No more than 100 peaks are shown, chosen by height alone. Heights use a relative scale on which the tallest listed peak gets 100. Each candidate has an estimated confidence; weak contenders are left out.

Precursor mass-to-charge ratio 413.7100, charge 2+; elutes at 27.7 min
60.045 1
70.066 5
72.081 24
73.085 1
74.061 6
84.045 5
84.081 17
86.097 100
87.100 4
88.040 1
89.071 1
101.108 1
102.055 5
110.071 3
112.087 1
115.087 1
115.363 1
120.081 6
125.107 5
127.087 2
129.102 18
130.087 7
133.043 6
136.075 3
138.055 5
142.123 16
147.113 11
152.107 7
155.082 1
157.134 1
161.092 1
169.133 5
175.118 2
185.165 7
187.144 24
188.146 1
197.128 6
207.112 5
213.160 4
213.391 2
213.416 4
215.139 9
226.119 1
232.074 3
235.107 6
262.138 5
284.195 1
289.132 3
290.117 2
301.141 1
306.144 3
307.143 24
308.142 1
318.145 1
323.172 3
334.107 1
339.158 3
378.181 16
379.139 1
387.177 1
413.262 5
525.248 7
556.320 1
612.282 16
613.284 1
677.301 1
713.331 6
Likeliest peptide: LTSFAC[+57.0215]K
Match probability: 99%
Formula: C36H59N9O11S
Precursor mass error: -0.0 ppm
Share of listed intensity explained: 69%
Cleavages seen: 6 of 6
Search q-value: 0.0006
Precursor neutral mass: 825.405 Da
Fragment assignments: 86.097 (immonium L/I); 307.143 (y2+); 187.144 (a2+); 129.102 (y1-H2O+); 84.081 (immonium K-NH3); 378.181 (y3+); 612.282 (y5+); 147.113 (y1+); 215.139 (b2+); 130.087 (y1-NH3+); 525.248 (y4+); 133.043 (immonium C(cam)); 120.081 (immonium F); 74.061 (immonium T); 197.128 (b2-H2O+); 713.331 (y6+); 235.107 (internal SF); 207.112 (internal SF-CO); 87.100 (immonium L/I isotope); 232.074 (internal AC[+57.0215]); 289.132 (y2-H2O+); 306.144 (internal SFA); 290.117 (y2-NH3+); 613.284 (y5+ isotope); 60.045 (immonium S); 188.146 (a2+ isotope); 101.108 (immonium K)

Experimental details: The biological source of the sample is Dreissena polymorpha. The peptides result from digestion with trypsin. For these measurements the instrument was Q Exactive HF.